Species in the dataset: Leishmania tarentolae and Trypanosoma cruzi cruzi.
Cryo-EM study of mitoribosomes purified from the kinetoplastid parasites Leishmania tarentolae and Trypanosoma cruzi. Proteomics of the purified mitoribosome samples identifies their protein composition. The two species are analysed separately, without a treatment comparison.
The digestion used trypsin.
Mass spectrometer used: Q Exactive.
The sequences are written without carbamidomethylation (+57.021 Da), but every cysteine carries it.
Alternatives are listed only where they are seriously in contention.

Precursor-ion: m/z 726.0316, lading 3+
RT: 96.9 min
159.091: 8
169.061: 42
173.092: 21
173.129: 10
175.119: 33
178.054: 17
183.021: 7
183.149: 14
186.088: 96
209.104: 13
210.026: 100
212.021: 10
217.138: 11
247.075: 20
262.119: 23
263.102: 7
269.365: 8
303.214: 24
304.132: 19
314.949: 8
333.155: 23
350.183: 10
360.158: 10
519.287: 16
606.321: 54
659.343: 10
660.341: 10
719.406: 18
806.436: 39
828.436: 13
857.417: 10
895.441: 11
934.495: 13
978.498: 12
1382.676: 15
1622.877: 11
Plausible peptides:
  GQFNPIHAFTEQSISSEKR	99%
Chemical formula: C95H146N28O31
Precursor mass error: +1.0 ppm
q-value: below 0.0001
Precursor neutral mass: 2175.073 Da
Residues the ladder does not order: G1-Q2, N4-E11, S16-E17
Peak assignments:
159.091: 8 "?"
169.061: 42 "b2-NH3"
173.092: 21 "?"
173.129: 10 "?"
175.119: 33 "y1"
178.054: 17 "?"
183.021: 7 "?"
183.149: 14 "?"
186.088: 96 "b2"
209.104: 13 "int(HA)"
210.026: 100 "?"
212.021: 10 "?"
217.138: 11 "?"
247.075: 20 "?"
262.119: 23 "int(FN)"
263.102: 7 "?"
269.365: 8 "?"
303.214: 24 "y2"
304.132: 19 "?"
314.949: 8 "?"
333.155: 23 "b3"
350.183: 10 "?"
360.158: 10 "?"
519.287: 16 "y4"
606.321: 54 "y5"
659.343: 10 "?"
660.341: 10 "?"
719.406: 18 "y6"
806.436: 39 "y7"
828.436: 13 "?"
857.417: 10 "?"
895.441: 11 "?"
934.495: 13 "y8"
978.498: 12 "?"
1382.676: 15 "?"
1622.877: 11 "?"